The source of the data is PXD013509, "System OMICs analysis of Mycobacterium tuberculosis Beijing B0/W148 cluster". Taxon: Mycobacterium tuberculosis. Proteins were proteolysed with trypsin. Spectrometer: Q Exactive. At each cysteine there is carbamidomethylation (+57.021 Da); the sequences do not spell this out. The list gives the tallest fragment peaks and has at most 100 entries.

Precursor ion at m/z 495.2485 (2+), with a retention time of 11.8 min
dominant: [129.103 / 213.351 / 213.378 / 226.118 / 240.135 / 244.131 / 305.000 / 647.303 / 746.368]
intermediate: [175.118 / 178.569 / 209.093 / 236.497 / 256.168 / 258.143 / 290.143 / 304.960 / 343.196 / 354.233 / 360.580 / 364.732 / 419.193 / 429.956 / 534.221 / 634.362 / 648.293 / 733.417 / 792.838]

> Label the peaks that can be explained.
175.118 = y1+, 290.143 = y2+, 419.193 = y3+, 534.221 = y4+, 647.303 = y5+, 746.368 = y6+, 244.131 = b2+, 343.196 = b3+, 226.118 = b2-H2O+

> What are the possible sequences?
1) DKVIDEDR, 99%

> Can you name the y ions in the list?
y1, y2, y3, y4, y5 and y6.

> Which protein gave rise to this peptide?
Serine protease Hip1 (hip1, P9WHR3), residues 403 to 410.

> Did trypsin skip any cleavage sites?
Number missed: 1, directly after K2.

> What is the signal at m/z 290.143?
m/z 290.143 is due to y2+, that is, the last 2 residues (DR), charge 1+.